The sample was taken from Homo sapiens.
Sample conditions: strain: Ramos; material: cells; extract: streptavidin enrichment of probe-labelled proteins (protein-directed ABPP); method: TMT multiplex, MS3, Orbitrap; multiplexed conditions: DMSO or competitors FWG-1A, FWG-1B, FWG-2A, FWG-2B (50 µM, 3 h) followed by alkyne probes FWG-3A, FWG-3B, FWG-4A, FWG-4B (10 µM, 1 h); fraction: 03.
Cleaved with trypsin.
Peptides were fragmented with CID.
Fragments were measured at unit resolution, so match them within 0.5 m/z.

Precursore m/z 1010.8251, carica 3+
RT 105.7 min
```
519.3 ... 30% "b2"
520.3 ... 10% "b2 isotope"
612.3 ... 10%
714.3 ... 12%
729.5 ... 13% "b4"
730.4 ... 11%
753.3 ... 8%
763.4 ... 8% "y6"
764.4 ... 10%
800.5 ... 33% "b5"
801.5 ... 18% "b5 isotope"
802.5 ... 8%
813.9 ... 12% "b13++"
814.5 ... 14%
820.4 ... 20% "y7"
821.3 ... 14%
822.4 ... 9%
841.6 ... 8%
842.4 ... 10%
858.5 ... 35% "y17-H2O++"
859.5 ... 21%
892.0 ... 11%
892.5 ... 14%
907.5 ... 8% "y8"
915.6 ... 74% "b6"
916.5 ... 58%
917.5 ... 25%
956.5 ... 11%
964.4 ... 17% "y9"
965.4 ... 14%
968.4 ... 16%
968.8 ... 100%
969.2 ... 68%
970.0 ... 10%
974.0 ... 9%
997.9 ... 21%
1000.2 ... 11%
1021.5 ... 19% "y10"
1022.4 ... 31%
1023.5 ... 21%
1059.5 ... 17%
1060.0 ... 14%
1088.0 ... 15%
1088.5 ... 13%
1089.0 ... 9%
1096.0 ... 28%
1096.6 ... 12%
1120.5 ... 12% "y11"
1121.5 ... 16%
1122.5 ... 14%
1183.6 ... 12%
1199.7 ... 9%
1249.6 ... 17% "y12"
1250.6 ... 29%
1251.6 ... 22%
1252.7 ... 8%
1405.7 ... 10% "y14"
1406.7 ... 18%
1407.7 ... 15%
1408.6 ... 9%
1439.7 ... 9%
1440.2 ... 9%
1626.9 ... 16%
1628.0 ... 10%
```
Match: [TMTpro]-DVPLADPGLDNDVGVEVGGSGGC[Carbamidomethyl]LEER
Probability: 99%
Runners-up: none
Elemental formula: C120[13C]7H205N33[15N]2O48S; Monoisotopic mass: 3029.4572 Da; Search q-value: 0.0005; Protein: Mid1-interacting protein 1 (MID1IP1, Q9NPA3); Residues: 40-66; Species: Homo sapiens; Neutral mass: 3029.453 Da; Residues whose order the peaks leave open: D1-V2, P3-L4, P7-V13, G14-V15, G22-R27